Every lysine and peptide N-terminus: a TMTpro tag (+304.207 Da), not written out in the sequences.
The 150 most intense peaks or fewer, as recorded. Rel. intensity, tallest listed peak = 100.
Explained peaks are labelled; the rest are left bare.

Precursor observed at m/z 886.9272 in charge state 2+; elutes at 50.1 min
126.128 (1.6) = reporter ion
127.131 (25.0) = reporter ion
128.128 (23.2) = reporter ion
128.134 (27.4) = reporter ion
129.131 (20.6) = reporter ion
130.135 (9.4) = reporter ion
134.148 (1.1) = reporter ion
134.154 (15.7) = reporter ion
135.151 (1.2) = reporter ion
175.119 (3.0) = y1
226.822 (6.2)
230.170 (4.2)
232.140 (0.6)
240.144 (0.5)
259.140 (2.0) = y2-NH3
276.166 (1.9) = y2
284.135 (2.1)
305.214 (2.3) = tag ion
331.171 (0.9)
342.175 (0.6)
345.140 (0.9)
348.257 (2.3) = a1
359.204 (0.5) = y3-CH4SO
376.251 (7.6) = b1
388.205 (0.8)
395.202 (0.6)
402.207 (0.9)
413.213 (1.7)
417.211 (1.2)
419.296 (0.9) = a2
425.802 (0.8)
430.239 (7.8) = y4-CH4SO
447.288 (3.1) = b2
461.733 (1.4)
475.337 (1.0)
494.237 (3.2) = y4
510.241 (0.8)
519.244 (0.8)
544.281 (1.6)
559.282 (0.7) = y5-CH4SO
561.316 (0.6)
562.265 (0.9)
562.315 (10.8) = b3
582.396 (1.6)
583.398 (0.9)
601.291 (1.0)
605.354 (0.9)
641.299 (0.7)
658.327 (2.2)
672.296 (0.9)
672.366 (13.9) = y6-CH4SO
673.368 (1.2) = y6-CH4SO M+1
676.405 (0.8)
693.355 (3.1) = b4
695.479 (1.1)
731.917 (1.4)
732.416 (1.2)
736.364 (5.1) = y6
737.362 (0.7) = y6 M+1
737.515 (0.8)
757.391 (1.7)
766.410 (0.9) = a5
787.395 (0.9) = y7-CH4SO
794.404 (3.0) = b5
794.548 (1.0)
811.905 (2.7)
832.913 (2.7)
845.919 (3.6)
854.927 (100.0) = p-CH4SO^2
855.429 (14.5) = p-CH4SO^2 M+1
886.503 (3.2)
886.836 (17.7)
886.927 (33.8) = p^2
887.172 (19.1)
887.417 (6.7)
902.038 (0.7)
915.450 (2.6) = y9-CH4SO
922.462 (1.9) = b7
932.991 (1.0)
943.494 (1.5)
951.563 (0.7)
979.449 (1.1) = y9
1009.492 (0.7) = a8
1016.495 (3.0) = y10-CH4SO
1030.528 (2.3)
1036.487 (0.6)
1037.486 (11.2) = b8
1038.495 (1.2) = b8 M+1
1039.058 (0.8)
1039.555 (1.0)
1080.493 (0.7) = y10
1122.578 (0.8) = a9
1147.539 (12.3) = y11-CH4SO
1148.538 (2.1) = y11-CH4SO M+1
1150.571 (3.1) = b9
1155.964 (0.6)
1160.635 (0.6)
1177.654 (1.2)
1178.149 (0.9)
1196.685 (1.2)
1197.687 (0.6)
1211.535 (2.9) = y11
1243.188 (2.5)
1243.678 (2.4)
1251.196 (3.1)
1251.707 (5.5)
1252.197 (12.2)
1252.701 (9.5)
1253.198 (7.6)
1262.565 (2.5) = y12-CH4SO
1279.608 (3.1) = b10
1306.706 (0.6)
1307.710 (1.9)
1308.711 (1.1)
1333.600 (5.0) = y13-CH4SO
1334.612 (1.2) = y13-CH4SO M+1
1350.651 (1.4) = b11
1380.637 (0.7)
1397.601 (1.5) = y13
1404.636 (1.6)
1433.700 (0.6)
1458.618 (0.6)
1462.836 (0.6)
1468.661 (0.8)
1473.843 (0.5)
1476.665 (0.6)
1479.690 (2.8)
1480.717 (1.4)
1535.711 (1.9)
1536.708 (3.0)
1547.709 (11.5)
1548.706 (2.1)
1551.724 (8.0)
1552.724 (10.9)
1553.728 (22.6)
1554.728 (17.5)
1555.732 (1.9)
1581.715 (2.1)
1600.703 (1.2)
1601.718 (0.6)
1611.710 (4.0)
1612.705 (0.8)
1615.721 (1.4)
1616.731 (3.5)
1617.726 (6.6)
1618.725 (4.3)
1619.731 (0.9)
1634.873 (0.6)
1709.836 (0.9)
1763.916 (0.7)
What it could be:
  AADMTGADIEAM(+15.99)TR, near certain
Modified residues: oxidation on M12; Mass error: -0.4 ppm; Measured neutral mass: 1771.840 Da

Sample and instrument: Protease for the digest: trypsin. Acquisition instrument: Orbitrap Fusion Lumos.